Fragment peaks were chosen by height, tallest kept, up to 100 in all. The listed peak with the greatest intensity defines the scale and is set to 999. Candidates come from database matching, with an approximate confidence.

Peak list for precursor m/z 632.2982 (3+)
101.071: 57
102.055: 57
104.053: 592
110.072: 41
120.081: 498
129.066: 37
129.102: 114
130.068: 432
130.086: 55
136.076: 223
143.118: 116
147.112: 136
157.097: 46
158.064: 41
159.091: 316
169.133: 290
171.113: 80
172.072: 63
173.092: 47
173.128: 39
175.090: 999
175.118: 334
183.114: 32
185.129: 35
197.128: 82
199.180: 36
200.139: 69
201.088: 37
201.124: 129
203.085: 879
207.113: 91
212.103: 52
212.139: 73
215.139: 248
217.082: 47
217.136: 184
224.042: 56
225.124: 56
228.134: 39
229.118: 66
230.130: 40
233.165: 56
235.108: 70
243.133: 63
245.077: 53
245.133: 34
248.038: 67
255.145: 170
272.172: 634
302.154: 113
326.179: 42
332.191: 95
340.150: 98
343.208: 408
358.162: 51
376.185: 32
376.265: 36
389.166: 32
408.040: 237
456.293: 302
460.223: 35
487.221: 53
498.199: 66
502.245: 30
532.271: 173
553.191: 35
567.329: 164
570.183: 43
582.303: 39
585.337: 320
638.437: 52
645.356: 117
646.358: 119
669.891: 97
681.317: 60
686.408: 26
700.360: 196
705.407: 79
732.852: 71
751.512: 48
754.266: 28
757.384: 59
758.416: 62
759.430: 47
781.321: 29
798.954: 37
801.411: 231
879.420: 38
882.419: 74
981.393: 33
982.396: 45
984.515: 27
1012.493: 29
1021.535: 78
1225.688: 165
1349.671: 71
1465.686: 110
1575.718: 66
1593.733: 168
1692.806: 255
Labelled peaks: y1 = 175.12 | y2 = 272.17 | y3 = 343.21 | y4 = 456.29 | y5 = 585.34 | y6 = 700.36 | y7 = 801.41 | y12 = 1349.67 | y13^2 = 732.85 | y14 = 1593.73 | y15 = 1692.81 | y16^2 = 882.42 | b2 = 203.09 | b3 = 302.15 | b7 = 754.27 | b9 = 981.39 | y2-NH3 = 255.15 | y3-NH3 = 326.18 | y5-H2O = 567.33 | y14-H2O = 1575.72 | a2 = 175.09 | internal AV-CO = 143.12 | internal AV = 171.11 | internal IA = 185.13 | internal IT-H2O = 197.13 | internal LN-CO = 200.14 | internal VE-CO = 201.12 | internal IT = 215.14 | internal TD = 217.08 | internal EI-H2O = 225.12 | internal LN = 228.13 | internal VE = 229.12 | internal EI = 243.13 | internal ED = 245.08 | internal DEI-H2O = 340.15 | internal DEI = 358.16 | Imm-E = 102.06 | Imm-M = 104.05
Interpretation: MAVEDADLNITDEIAPR + a sodium ion in place of a proton (+21.982 Da) (site open)
Estimated probability: 90%
Species: Bacillus subtilis

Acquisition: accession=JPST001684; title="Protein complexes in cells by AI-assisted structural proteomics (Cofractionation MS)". This one is from Bacillus subtilis subsp. subtilis str. 168. Sample conditions: strain: 168. The proteins underwent trypsin digestion. Source instrument: Q Exactive.